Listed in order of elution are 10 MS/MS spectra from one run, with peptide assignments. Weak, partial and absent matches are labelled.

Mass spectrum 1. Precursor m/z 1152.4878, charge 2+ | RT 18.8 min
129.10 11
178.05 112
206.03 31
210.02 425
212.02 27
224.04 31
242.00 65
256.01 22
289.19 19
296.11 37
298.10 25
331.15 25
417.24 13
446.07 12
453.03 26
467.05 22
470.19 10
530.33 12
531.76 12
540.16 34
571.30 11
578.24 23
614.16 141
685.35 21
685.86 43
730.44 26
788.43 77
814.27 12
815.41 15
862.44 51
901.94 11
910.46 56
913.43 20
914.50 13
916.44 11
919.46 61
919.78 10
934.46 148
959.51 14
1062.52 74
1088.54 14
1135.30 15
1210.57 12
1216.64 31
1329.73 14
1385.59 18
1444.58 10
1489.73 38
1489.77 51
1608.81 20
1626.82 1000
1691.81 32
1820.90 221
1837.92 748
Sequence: no confident match

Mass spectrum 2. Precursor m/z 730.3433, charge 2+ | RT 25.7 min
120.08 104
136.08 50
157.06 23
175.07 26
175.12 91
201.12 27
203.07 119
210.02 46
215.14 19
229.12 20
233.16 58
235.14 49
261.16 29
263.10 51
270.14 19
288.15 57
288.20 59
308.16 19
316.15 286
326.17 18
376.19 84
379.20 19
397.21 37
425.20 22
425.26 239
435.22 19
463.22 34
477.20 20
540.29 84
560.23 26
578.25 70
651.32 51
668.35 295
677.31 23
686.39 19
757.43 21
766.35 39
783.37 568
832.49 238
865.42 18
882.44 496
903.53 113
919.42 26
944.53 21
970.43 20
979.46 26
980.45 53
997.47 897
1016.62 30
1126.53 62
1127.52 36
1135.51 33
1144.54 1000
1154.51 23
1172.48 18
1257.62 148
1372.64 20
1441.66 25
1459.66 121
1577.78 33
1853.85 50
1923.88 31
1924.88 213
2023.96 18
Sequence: not identified

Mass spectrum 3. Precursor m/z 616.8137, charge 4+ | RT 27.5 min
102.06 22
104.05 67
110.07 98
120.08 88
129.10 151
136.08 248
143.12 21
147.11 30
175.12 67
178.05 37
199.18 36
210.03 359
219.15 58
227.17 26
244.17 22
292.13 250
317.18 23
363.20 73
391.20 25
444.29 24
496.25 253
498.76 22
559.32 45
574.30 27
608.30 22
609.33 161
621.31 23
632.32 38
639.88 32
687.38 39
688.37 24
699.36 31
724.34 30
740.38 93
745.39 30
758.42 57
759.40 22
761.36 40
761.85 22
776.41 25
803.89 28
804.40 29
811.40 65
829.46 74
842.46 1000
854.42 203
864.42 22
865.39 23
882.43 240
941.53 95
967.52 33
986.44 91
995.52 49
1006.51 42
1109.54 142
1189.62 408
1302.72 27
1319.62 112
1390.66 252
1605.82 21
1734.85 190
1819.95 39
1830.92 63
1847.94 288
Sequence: unassigned
A peptide near this m/z would explain some peaks: VKADRDESSPYAAMLAAQDVAVR, 4+, precursor 616.56. Ions: y1 175.12, y4 444.29, y5 559.32, y7 758.42, y8 829.46, b12 1319.62, b13 1390.66

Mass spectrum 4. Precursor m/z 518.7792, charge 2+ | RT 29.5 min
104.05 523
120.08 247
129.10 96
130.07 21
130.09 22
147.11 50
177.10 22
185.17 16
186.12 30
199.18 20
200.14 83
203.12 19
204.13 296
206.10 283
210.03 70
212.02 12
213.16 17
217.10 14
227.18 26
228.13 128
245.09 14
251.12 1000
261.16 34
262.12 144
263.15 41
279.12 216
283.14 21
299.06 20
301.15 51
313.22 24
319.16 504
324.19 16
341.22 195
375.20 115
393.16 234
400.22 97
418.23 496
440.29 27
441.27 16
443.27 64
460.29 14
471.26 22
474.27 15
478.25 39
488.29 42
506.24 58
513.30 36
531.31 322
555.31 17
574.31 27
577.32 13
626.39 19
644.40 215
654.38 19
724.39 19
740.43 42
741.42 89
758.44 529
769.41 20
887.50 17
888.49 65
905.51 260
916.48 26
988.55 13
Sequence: unidentified

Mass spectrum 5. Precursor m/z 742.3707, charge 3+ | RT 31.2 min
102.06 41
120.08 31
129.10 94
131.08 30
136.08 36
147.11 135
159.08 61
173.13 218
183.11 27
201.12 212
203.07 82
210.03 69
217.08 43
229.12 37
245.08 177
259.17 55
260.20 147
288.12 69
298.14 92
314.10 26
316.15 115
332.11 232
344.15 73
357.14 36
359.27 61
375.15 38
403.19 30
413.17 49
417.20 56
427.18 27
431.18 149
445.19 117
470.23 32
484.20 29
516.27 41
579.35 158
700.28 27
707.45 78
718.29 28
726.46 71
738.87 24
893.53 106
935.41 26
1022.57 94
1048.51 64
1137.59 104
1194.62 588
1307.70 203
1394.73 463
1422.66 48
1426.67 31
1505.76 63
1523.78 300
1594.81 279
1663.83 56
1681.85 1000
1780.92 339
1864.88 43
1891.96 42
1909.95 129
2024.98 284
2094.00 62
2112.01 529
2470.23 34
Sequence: no reliable match

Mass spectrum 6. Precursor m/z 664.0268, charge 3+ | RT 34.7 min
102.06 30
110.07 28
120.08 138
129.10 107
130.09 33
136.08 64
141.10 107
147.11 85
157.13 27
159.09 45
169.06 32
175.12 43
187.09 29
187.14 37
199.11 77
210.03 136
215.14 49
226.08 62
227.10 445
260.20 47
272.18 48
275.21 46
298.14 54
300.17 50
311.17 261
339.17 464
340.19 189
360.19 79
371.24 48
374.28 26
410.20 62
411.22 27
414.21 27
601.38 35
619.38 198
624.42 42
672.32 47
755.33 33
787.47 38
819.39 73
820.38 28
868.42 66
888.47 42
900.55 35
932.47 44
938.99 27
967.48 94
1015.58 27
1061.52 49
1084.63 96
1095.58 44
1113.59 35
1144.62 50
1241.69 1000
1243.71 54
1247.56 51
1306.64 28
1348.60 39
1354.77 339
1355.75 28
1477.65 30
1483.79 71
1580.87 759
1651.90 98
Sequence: LTGDKFGPLSQQMVDLLK 75%; other 25%
Assigned peaks: immonium F 120.08, y1-H2O 129.10, y1-NH3 130.09, y1 147.11, y3++ 187.14, b2 215.14, y2 260.20, b7++ 360.19, y16++ 888.47, y17++ 938.99, b11 1144.62

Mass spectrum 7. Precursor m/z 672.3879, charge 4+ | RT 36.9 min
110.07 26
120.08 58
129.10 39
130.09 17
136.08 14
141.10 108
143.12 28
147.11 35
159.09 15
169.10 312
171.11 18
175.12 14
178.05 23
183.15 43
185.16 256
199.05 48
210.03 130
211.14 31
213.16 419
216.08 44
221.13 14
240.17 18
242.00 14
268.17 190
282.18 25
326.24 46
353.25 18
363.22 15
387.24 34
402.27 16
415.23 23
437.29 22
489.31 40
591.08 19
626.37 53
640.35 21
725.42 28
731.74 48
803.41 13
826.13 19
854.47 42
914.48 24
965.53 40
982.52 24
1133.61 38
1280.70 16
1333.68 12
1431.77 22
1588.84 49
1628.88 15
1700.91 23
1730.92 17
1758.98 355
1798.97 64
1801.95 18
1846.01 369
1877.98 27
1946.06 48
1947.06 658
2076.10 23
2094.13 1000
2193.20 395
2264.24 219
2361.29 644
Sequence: no peptide assigned

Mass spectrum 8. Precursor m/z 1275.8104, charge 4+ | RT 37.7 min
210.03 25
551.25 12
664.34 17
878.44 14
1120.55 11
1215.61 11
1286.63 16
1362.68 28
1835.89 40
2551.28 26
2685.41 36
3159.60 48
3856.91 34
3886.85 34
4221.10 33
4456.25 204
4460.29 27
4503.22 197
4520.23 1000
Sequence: unknown

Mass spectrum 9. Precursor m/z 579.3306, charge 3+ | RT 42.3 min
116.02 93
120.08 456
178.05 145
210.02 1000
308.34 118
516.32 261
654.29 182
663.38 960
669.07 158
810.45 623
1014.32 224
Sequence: unidentified

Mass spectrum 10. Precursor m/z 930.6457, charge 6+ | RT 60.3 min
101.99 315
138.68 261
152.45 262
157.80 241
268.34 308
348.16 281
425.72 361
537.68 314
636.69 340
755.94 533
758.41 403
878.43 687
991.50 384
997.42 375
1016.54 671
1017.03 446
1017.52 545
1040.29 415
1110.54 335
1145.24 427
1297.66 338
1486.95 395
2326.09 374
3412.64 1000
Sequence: no reliable match

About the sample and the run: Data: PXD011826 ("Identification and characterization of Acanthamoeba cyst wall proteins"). The analysed material came from Acanthamoeba castellanii str. Neff. Recorded for this sample: strain: Neff; material: purified mature cyst walls. enzyme=trypsin.